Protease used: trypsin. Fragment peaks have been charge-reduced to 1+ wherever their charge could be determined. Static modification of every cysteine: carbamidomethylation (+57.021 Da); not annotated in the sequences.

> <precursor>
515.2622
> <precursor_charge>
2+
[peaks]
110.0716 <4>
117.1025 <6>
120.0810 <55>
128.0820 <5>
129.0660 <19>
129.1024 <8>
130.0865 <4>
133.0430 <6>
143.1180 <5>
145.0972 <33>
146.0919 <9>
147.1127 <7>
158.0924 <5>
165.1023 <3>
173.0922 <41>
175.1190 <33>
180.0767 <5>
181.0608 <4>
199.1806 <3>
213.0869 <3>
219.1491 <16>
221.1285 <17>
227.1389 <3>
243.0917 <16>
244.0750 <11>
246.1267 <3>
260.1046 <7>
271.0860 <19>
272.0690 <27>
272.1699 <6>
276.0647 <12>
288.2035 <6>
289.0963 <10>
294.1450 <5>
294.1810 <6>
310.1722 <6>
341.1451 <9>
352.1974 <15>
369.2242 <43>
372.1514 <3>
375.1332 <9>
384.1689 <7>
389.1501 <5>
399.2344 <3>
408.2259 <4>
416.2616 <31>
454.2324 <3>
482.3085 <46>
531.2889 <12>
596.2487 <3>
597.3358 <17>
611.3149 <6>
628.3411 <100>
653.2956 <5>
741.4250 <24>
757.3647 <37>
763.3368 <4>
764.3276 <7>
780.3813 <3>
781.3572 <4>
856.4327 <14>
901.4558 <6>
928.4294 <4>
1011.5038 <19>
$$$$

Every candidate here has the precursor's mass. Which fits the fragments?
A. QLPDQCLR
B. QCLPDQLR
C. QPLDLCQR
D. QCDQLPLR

B - QCLPDQLR.

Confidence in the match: confident
Peak annotations: y5 (628.3411) | y1 (175.1190) | y3 (416.2616) | b2-17 (272.0690) | y6 (741.4250) | b2-18 (271.0860) | y4 (531.2889) | b2 (289.0963) | int(PDQ) (341.1451) | b3-18 (384.1689) | C(cam) immonium (133.0430) | y2 (288.2035) | y7 (901.4558) | y5-17 (611.3149) | y1-17 (158.0924) | y3-17 (399.2344) | b5-18 (596.2487) | int(LPDQ) (454.2324)